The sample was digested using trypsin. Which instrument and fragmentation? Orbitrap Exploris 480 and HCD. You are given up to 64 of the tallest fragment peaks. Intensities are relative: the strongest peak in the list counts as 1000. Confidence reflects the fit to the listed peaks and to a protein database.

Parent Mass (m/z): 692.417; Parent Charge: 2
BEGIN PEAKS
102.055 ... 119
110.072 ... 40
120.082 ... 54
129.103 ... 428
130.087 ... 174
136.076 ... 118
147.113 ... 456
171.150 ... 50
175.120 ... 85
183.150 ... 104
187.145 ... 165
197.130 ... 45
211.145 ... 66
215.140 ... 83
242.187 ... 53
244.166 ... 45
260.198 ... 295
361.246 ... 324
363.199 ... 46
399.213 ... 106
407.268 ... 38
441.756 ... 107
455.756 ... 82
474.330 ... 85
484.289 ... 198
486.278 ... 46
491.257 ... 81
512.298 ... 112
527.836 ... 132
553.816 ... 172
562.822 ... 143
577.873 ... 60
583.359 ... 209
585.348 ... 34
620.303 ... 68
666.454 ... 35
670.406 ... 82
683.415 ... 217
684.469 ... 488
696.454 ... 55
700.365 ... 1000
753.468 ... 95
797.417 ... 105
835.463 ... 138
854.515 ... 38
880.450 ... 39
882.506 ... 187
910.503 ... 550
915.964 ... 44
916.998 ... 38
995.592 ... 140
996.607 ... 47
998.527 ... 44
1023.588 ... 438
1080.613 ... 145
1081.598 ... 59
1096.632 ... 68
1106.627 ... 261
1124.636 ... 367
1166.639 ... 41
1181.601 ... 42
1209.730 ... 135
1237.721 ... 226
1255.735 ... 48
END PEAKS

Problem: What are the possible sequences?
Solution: TIDRVDPLLTLK
Assignment confidence: high

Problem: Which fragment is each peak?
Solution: 147.113 = y(1) +K, 260.198 = y(2) +L, 361.246 = y(3) +T, 474.330 = y(4) +L, 684.469 = y(6) +PL, 527.836 = y(9) 2+ +RVD, 585.348 = y(10) 2+ +D, 215.140 = b(2) +TI, 700.365 = b(6), 797.417 = b(7) +P, 399.213 = b(7) 2+, 910.503 = b(8) +L, 455.756 = b(8) 2+, 1023.588 = b(9) +L, 512.298 = b(9) 2+, 1124.636 = b(10) +T, 562.822 = b(10) 2+, 1237.721 = b(11) +L, 129.103 = y(1)-H2O, 130.087 = y(1)-NH3, 242.187 = y(2)-H2O, 666.454 = y(6)-H2O, 197.130 = b(2)-H2O, 1106.627 = b(10)-H2O, 553.816 = b(10)-H2O 2+, 187.145 = a(2), 882.506 = a(8), 995.592 = a(9), 1209.730 = a(11), 683.415 = precursor-H2O 2+, 183.150 = int. PL-CO, 211.145 = int. PL, 484.289 = int. IDRV

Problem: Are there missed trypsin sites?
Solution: No cut occurred after R4, so the count is 1.

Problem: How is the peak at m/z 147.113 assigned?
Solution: The ion at m/z 147.113 is y(1), corresponding to the last residue (K), charge 1+.

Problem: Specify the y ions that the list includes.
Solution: y1, y2, y3, y4, y6, y9 and y10.

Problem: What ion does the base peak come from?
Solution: m/z 700.365 is labelled b(6), which refers to the first 6 residues (TIDRVD), charge 1+.